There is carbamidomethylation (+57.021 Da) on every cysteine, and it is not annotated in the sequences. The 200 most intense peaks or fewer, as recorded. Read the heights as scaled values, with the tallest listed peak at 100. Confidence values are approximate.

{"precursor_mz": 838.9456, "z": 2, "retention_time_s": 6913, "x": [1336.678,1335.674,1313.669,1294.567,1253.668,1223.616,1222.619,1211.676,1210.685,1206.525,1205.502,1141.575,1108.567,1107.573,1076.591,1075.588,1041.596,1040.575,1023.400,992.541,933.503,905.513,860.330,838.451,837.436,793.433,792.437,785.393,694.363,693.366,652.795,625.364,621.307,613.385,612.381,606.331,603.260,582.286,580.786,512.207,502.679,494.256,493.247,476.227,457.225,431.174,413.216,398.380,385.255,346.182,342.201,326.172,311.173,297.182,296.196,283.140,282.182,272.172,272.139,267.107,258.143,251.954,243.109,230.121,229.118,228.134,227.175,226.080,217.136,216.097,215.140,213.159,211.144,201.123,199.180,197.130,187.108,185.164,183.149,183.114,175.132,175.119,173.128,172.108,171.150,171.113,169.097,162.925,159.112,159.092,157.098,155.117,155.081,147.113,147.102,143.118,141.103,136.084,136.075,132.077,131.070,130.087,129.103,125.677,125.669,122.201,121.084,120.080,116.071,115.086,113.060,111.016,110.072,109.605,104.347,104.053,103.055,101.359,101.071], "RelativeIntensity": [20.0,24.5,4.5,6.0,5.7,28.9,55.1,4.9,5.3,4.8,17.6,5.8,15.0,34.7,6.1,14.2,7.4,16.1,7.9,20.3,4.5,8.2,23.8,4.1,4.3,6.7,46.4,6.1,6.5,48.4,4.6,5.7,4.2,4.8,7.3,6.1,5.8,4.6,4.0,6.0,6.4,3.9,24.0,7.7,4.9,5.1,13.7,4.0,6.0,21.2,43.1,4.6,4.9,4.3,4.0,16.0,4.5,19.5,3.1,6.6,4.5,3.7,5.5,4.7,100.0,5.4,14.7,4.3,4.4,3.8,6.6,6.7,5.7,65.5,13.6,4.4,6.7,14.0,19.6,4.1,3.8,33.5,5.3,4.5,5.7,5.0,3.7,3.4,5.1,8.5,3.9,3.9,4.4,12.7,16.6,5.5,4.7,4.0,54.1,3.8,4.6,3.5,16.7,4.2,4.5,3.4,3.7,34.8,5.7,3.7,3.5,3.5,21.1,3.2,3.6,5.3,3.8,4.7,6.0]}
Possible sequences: {"DLLLDDSLVSIFGNR": "99%"}
Mods: none
Matched intensity: 53%
Bond coverage: 12 of 14
Organism: Homo sapiens
Measured neutral mass: 1675.877 Da
Termini: one end was not made by the enzyme
Matched peaks:
mz,ion
120.080,immonium F
121.084,immonium F M+1
159.112,internal VS-CO
169.097,internal VS-H2O
175.119,y1
185.164,internal LV-CO
187.108,internal VS
199.180,internal LL-CO
201.123,a2
213.159,internal LV
227.175,internal LL
229.118,b2
230.121,b2 M+1
272.139,y2-NH3
342.201,b3
346.182,y3
431.174,internal LDDS
457.225,internal LLDD
476.227,y4-NH3
493.247,y4
606.331,y5
693.366,y6
694.363,y6 M+1
792.437,y7
905.513,y8
992.541,y9
1107.573,y10
1222.619,y11
1223.616,y11 M+1
1313.669,b12-H2O
1335.674,y12
1336.678,y12 M+1

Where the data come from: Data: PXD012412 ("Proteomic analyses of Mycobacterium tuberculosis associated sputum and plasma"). Species listed for the study: Mycobacterium tuberculosis and Homo sapiens. Experimental condition: extract: FASP tryptic digest. The peptides result from digestion with trypsin. Fragmentation: HCD; instrument: Q Exactive.